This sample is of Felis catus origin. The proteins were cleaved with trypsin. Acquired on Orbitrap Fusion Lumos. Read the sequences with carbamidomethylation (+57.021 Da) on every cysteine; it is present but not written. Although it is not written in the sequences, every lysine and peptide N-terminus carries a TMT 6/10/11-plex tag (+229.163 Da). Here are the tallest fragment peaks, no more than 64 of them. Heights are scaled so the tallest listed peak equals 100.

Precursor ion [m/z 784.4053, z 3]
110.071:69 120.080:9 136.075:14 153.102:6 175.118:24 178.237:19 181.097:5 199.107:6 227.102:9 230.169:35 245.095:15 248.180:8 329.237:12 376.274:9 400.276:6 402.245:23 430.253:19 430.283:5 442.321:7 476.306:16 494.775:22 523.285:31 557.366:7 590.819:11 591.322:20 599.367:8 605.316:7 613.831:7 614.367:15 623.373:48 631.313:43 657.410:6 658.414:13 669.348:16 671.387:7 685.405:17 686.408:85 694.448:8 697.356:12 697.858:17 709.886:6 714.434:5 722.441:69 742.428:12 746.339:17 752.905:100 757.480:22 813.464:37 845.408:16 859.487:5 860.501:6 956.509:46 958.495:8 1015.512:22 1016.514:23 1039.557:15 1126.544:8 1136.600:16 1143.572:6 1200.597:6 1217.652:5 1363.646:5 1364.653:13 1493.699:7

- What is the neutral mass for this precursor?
  2350.194 Da, i.e. (m/z − 1.00728) × 3.

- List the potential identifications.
  VFFVHEGYQGLVDGGDNIR (0.99)

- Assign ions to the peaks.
  y1 (175.118), y3 (402.245), y6 (631.313), y7 (746.339), y8 (845.408), y9 (958.495), y10 (1015.512), y11 (1143.572), y13 (1363.646), b1 (329.237), b2 (476.306), b3 (623.373), b4 (722.441), b5²⁺ (430.253), b6²⁺ (494.775), b7²⁺ (523.285), b10²⁺ (697.356), y11-NH3 (1126.544), a4 (694.448), imm H (110.071), imm F (120.080), imm Y (136.075), whole tag (230.169), b10²⁺ M+1 (697.858), y10 M+1 (1016.514)

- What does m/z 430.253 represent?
  The annotation at m/z 430.253 is b5²⁺, which stands for the first 5 residues (VFFVH), charge 2+.

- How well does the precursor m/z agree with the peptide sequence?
  Since the calculated m/z is 784.4042, the error works out to +1.4 ppm.

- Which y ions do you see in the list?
  y1, y3, y6, y7, y8, y9, y10, y11 and y13.